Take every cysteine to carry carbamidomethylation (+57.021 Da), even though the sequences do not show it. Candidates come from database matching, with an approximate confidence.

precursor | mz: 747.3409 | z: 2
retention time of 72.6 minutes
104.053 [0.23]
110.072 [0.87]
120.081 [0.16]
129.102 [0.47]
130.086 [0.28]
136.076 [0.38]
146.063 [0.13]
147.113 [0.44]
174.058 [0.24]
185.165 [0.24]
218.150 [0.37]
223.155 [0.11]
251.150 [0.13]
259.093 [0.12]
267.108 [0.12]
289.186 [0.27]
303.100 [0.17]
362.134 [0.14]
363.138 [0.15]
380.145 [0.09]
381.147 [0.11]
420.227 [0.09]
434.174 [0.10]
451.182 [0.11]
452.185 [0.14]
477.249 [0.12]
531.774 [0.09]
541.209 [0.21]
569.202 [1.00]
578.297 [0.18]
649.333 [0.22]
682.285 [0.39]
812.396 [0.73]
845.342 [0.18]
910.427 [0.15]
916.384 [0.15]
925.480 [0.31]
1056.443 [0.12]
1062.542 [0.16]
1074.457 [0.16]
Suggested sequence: [+42.0106]-MEEHIYATGMAAK (99%)
Modified residues: acetylation on the N-terminus
Molecular formula: C64H100N16O21S2
Calculated mass: 1492.6690 Da
Explained intensity: 86%
Backbone bonds with an ion: 12 of 12
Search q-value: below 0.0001
Protein: Calpain-1 catalytic subunit (capn1, A0A8C4HFM4)
Location: 1-13
Neutral mass: 1492.667 Da
What each peak is: 104.053 (immonium M), 110.072 (immonium H), 129.102 (y1-H2O+), 130.086 (y1-NH3+), 136.076 (immonium Y), 146.063 (a1+), 147.113 (y1+), 174.058 (b1+), 218.150 (y2+), 223.155 (internal HI-CO), 251.150 (internal HI), 259.093 (internal EE), 267.108 (internal EH), 289.186 (y3+), 303.100 (b2+), 420.227 (y4+), 477.249 (y5+), 531.774 (y10++), 541.209 (a4+), 569.202 (b4+), 578.297 (y6+), 649.333 (y7+), 682.285 (b5+), 812.396 (y8+), 845.342 (b6+), 916.384 (b7+), 925.480 (y9+), 1056.443 (b9-H2O+), 1062.542 (y10+), 1074.457 (b9+)

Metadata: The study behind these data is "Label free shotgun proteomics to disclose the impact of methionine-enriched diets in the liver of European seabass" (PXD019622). The specimen is from Dicentrarchus labrax. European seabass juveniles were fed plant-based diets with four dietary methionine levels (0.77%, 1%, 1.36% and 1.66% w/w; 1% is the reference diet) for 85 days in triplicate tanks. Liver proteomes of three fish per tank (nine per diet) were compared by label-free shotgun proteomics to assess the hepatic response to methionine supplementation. Experimental condition: material: liver; time: 85 days of feeding. Digestion protease: trypsin. The peptides were measured on Q Exactive.